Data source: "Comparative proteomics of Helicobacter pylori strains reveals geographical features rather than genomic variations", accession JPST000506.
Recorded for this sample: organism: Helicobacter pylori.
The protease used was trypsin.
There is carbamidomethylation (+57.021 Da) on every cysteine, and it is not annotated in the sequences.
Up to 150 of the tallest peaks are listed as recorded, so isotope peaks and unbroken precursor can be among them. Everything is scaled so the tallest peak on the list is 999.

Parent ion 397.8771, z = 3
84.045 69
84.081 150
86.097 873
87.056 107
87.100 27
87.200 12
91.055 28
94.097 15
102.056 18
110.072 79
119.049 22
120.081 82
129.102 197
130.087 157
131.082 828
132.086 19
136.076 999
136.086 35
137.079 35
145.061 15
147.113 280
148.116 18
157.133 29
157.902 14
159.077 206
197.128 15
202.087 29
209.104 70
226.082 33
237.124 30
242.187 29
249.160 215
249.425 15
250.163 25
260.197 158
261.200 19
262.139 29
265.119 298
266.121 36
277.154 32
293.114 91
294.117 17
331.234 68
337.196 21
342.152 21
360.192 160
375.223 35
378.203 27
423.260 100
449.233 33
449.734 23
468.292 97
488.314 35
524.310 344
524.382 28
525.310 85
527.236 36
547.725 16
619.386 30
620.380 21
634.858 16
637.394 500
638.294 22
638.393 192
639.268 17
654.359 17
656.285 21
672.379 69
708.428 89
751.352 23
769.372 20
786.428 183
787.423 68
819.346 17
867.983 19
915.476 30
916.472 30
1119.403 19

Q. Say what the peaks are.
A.
147.113 y1 +K
260.197 y2 +L
331.234 y3 +A
468.292 y4 +H
672.379 y6 +GF
786.428 y7 +N
915.476 y8 +E
277.154 b2 +IY
129.102 y1-H2O
130.087 y1-NH3
242.187 y2-H2O
449.233 y8-H2O²⁺
249.160 a2
378.203 a3
209.104 int(HA)
265.119 int(YE-CO)
293.114 int(YE)
84.045 E-H2O immonium
84.081 K-NH3 immonium
86.097 L/I immonium
87.056 N immonium
102.056 E immonium
110.072 H immonium
120.081 F immonium
136.076 Y immonium
87.100 L/I immonium isotope
137.079 Y immonium isotope
148.116 y1 isotope
250.163 a2 isotope
261.200 y2 isotope
266.121 int(YE-CO) isotope
294.117 int(YE) isotope
449.734 y8-H2O²⁺ isotope
916.472 y8 isotope

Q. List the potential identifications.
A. IYENGFHALK
Reliability: 0.99
Competing matches: n/a

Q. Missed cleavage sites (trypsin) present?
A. Zero missed sites.

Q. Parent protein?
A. Methionine import ATP-binding protein MetN (metN, O26096, Helicobacter pylori), residues 11 to 20.

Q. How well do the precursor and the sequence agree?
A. By calculation the m/z is 397.8767, which means an error of +0.9 ppm.